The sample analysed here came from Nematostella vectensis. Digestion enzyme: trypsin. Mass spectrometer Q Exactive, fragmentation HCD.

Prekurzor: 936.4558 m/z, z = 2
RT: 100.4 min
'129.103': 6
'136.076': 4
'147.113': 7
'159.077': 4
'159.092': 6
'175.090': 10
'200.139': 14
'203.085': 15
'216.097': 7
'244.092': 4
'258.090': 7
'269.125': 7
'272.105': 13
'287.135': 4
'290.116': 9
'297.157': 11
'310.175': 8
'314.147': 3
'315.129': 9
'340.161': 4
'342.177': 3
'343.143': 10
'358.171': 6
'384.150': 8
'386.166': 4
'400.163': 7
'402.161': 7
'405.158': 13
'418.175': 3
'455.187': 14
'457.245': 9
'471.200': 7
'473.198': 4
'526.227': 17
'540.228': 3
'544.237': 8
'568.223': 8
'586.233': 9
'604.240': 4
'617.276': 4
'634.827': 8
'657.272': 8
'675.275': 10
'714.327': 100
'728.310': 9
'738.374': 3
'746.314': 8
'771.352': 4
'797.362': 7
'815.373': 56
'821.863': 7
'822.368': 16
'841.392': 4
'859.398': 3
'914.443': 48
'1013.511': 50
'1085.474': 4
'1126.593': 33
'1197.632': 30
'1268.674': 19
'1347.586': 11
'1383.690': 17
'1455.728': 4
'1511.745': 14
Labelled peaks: [(147.11, "y1 +K"), (310.18, "y2 +Y"), (457.25, "y3 +F"), (617.28, "y4 +C(cam)"), (714.33, "y5 +P"), (815.37, "y6 +T"), (914.44, "y7 +V"), (1013.51, "y8 +V"), (1126.59, "y9 +L"), (1197.63, "y10 +A"), (1268.67, "y11 +A"), (1383.69, "y12 +D"), (1511.75, "y14 +GA"), (203.09, "b2 +MA"), (290.12, "b3 +S"), (418.18, "b5 +AG"), (604.24, "b7 +AD"), (675.28, "b8 +A"), (746.31, "b9 +A"), (859.40, "b10 +L"), (129.10, "y1-H2O"), (797.36, "y6-H2O"), (272.11, "b3-H2O"), (343.14, "b4-H2O"), (400.16, "b5-H2O"), (471.20, "b6-H2O"), (586.23, "b7-H2O"), (657.27, "b8-H2O"), (728.31, "b9-H2O"), (841.39, "b10-H2O"), (175.09, "a2"), (159.08, "AS internal"), (216.10, "SAG internal"), (244.09, "GAD internal"), (258.09, "PC(cam) internal"), (287.14, "ASAG internal"), (315.13, "AGAD internal"), (405.16, "PC(cam)F internal"), (568.22, "PC(cam)FY internal"), (136.08, "imm Y")]
Sequences that fit:
1. MASAGADAALVVTPC(cam)FYK	0.99
Modifications: carbamidomethylation on C15 | Molecular formula: C83H130N20O25S2 | Monoisotopic mass: 1870.8957 Da | Cleavages seen: 16 of 17 | Protein: 4-hydroxy-2-oxoglutarate aldolase, mitochondrial (NEMVEDRAFT_v1g82674, A7RIM3) | Residues: 93-110 | Protein's organism: Nematostella vectensis | Measured neutral mass: 1870.897 Da | Stretches of unproven order: M1-A2